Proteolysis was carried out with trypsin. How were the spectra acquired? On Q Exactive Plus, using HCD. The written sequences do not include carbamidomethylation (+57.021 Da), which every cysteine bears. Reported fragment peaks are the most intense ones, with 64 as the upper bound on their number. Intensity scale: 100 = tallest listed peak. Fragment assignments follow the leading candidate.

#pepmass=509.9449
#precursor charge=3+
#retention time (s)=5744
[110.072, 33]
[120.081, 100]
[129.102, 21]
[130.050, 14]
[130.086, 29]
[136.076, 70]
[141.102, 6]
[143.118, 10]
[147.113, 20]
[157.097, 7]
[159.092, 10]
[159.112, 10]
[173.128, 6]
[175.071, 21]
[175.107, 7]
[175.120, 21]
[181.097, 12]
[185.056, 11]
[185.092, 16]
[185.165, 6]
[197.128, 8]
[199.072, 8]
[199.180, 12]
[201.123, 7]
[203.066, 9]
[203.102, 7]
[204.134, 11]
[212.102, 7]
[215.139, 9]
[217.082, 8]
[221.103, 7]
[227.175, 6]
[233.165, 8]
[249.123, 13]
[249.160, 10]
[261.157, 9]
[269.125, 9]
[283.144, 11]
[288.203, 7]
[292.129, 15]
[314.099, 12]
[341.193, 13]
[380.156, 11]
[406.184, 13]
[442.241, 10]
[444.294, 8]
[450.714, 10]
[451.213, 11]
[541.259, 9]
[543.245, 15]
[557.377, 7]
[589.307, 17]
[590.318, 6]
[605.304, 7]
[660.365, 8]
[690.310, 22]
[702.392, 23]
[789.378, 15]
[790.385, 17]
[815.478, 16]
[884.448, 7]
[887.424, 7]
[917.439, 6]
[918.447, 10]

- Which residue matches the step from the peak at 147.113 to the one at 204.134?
  Gap: 57.021 | Match: glycine (G) | Residue mass: 57.021

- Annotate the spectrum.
  - 147.113: y1 +K
- 204.134: y2 +G
- 341.193: y3 +H
- 442.241: y4 +T
- 589.307: y5 +F
- 702.392: y6 +L
- 815.478: y7 +I
- 203.102: b2 +TT
- 543.245: b5 +EPN
- 129.102: y1-H2O
- 130.086: y1-NH3
- 185.092: b2-H2O
- 175.107: a2
- 269.125: internal PNG
- 110.072: Imm-H
- 120.081: Imm-F

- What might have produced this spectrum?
  - TTEPNGLILFTHGK - very strong